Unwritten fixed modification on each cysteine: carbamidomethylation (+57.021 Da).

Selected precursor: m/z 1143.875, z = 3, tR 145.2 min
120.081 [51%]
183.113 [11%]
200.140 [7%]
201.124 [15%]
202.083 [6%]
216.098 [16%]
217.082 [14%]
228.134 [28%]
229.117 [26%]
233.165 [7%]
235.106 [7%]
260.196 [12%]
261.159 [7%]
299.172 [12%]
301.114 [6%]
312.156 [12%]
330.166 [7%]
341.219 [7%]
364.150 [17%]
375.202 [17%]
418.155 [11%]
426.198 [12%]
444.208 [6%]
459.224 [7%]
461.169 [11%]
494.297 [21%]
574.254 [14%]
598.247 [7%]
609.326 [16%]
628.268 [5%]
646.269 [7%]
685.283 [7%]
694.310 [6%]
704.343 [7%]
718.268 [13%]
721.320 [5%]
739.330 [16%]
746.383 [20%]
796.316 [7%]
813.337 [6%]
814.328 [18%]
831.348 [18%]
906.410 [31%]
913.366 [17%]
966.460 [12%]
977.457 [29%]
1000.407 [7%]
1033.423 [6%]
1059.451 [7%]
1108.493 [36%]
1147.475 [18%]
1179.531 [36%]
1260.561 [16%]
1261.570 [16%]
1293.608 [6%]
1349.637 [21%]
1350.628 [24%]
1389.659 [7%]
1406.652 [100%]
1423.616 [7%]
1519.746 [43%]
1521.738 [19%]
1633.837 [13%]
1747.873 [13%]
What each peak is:
260.196 → y2
494.297 → y4
609.326 → y5
746.383 → y6
906.410 → y7
977.457 → y8
1108.493 → y9
1179.531 → y10
1349.637 → y12
1406.652 → y13
1519.746 → y14
1747.873 → y16
229.117 → b2
330.166 → b3
444.208 → b4
646.269 → b6
831.348 → b8
1059.451 → b10
312.156 → b3-18
426.198 → b4-18
685.283 → b7-18
813.337 → b8-18
814.328 → b8-17
201.124 → a2
202.083 → internal NS
216.098 → internal TN
217.082 → internal DT
228.134 → internal IGG
233.165 → internal FL-28
235.106 → internal FS
261.159 → internal FL
299.172 → internal GQL
301.114 → internal DGQ
341.219 → internal LIGG
364.150 → internal FSE
418.155 → internal DTNS
120.081 → immonium F
Candidate sequences:
#1 LDTNSDGQLDFSEFLN[+0.9840]LIGGLAMACHDSFLK, 0.75
#2 LDTNSDGQLDFSEFLNLIGGLAMACHDSFLK selected as M+1, 0.25
Deamidation and a 13C precursor both add about 1 Da.
Neutral mass: 3428.603 Da

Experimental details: Organism(s): Homo sapiens. The enzyme used for digestion was trypsin. Peptide fragmentation: HCD.